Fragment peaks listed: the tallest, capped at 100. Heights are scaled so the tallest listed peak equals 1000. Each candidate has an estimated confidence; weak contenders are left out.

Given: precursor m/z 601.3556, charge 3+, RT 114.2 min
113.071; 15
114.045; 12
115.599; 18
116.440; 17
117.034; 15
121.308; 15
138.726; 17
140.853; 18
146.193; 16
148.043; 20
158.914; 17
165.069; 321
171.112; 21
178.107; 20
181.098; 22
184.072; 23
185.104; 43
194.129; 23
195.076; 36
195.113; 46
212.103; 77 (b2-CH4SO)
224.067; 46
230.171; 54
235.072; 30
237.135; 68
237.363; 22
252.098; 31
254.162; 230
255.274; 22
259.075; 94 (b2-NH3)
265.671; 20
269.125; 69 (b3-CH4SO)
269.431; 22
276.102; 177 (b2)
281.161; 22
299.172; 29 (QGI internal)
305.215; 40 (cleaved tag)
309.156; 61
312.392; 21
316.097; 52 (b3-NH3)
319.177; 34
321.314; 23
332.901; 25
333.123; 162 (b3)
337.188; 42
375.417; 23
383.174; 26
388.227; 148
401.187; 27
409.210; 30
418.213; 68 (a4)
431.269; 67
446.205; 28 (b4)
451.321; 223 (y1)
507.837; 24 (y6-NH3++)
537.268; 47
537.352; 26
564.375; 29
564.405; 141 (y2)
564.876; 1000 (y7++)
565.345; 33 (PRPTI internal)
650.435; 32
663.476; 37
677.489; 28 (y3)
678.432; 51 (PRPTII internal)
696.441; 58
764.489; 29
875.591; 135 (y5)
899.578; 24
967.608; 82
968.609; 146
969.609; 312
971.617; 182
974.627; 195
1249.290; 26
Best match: M[Oxidation]QGILDPRPTIIK[TMTpro], high, 99%
PTMs: oxidation on M1 and a TMTpro tag on K13 | Elemental formula: C74[13C]7H141N19[15N]2O22S | Precursor mass error: -0.4 ppm | Cleavages seen: 8 of 12 | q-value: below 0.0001 | Protein: Gephyrin (Gphn, Q8BUV3) | Residues: 679-691 | Protein's organism: Mus musculus | Measured neutral mass: 1801.045 Da | Order taken from the database: M1-Q2, L5-D6, P7-R8, P9-T10

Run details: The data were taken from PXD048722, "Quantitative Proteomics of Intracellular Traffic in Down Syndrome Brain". Species sampled: Mus musculus. Recorded for this sample: strain: Ts65Dn x B6C3F1 offspring; material: cerebral cortex synaptic fraction; extract: Triton-insoluble synaptic fraction. Peptides were produced with trypsin as the protease. These spectra were measured on Orbitrap Fusion.